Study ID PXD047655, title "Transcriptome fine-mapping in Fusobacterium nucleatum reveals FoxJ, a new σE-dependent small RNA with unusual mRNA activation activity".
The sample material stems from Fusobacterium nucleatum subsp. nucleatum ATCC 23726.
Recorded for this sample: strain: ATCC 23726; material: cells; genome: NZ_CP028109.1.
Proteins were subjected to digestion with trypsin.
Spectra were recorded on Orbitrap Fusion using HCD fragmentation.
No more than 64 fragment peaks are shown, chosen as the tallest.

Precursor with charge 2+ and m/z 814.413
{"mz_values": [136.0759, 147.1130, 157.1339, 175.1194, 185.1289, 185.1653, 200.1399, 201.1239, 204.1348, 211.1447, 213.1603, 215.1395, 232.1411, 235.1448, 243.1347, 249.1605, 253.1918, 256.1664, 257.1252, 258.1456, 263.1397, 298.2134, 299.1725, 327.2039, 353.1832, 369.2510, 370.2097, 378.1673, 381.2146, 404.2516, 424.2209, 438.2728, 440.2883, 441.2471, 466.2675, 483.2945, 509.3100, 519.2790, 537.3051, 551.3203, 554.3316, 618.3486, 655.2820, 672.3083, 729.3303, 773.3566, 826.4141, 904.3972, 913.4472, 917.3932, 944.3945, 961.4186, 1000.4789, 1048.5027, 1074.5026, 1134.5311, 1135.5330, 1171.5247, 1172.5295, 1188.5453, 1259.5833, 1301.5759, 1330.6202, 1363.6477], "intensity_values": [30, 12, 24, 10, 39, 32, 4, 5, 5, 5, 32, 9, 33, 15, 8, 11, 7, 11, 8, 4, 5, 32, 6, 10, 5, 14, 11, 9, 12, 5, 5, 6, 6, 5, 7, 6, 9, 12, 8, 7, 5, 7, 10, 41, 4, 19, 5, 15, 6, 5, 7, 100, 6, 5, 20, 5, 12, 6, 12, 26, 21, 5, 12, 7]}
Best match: AILAANIGMTPNNDGR - fair; or ALLAANLGMTPNNDGR - speculative
Precursor neutral mass: 1626.811 Da
Ions assigned (first sequence):
ion	m/z
y1	175.1194
y2	232.1411
y6	672.3083
y7	773.3566
y8	904.3972
y9	961.4186
y10	1074.5026
y11	1188.5453
y12	1259.5833
y13	1330.6202
b2	185.1289
b3	298.2134
b4	369.2510
b5	440.2883
b6	554.3316
y6-NH3	655.2820
y9-NH3	944.3945
y11-NH3	1171.5247
b6-NH3	537.3051
a2	157.1339
int(LAA)	256.1664
int(AAN)	257.1252
int(ANI)	299.1725
int(LAAN)	370.2097